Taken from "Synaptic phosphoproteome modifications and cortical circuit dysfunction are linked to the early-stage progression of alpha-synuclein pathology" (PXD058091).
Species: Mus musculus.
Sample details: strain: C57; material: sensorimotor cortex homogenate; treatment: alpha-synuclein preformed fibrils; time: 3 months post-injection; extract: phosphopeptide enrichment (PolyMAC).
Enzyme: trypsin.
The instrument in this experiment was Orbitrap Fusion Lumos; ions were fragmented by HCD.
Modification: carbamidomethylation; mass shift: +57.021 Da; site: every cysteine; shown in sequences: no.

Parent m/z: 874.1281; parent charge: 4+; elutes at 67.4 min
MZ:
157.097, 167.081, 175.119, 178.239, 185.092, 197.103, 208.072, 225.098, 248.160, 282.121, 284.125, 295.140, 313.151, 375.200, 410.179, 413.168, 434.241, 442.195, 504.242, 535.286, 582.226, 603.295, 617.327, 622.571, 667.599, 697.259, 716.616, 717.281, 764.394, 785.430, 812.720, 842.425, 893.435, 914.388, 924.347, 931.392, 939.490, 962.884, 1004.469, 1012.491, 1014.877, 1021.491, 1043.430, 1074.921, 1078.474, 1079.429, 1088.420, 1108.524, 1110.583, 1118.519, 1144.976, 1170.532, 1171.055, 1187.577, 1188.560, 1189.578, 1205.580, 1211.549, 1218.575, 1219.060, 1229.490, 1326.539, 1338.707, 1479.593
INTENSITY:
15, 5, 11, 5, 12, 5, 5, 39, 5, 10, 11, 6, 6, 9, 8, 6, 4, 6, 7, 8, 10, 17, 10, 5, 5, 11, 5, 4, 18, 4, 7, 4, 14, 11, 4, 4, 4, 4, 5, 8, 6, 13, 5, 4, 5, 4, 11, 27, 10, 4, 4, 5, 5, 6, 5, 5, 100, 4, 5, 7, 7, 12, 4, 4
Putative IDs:
* SHGGAGDN(+0.98)GGGDDSKHGAGDDYFIPSQEFLEAER: 90%
PTMs: deamidation on N8
Elemental formula: C146H209N43O58
Intensity explained: 67%
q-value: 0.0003
From protein: SPARC-like protein 1 (Sparcl1, P70663)
Location: 328-361
Taxon: Mus musculus
Assigned peaks:
157.097 → internal PS-CO
167.081 → internal PS-H2O
175.119 → y1
185.092 → internal PS
197.103 → a2
225.098 → b2
282.121 → b3
295.140 → internal PSQ-H2O
313.151 → internal PSQ
375.200 → y3
410.179 → b5
442.195 → internal PSQE
504.242 → y4
582.226 → b7
603.295 → y10++
617.327 → y5
622.571 → b21+++
697.259 → b8
717.281 → b16-NH3++
764.394 → y6
893.435 → y7
924.347 → b21-H2O++
1004.469 → y8-NH3
1014.877 → b22++
1021.491 → y8
1088.420 → b23++
1108.524 → y9
1187.577 → y10-H2O
1188.560 → y10-NH3
1205.580 → y10